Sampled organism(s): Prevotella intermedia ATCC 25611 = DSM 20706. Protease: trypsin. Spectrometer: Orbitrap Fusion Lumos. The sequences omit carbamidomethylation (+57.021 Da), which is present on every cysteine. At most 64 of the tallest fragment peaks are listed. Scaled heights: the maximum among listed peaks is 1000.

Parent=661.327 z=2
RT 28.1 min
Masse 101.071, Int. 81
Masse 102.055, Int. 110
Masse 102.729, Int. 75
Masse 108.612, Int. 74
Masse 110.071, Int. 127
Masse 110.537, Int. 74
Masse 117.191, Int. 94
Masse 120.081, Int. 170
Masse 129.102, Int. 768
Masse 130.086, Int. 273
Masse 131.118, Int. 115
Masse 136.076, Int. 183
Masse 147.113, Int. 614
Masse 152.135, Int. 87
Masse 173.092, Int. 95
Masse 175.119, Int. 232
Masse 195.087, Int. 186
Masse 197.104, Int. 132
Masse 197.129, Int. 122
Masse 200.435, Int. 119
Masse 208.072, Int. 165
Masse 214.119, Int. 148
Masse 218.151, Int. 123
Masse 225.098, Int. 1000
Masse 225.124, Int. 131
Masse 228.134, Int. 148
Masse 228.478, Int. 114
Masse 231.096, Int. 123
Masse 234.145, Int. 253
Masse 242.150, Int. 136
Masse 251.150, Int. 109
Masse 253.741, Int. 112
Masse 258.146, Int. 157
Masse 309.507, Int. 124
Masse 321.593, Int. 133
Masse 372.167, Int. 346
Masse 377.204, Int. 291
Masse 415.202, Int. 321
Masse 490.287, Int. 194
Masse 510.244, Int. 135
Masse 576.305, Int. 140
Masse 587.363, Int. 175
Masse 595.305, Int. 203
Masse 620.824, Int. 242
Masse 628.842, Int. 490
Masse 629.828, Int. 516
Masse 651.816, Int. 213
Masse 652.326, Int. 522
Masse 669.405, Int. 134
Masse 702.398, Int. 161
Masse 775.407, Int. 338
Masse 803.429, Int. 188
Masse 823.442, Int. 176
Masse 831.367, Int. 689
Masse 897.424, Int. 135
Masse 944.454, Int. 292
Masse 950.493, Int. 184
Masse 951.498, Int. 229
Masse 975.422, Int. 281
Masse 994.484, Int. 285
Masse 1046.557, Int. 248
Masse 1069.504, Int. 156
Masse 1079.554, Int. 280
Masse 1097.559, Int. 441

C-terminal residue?
Lysine, written K.

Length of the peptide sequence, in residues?
It contains 11 residues.

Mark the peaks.
147.113 = y1 +K, 234.145 = y2 +S, 576.305 = y5 +NDL, 803.429 = y7 +VQ, 950.493 = y8 +F, 1097.559 = y9 +F, 225.098 = b2 +SH, 372.167 = b3 +F, 975.422 = b8, 129.102 = y1-18, 130.086 = y1-17, 1079.554 = y9-18, 197.104 = a2, 652.326 = p-18^2, 101.071 = imm. Q, 110.071 = imm. H, 120.081 = imm. F

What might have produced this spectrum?
  SHFFVQNDLSK (prob. 99%)

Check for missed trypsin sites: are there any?
Missed cleavages: none.

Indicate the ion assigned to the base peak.
Identity of m/z 225.098: b2 - the first 2 residues (SH), charge 1+.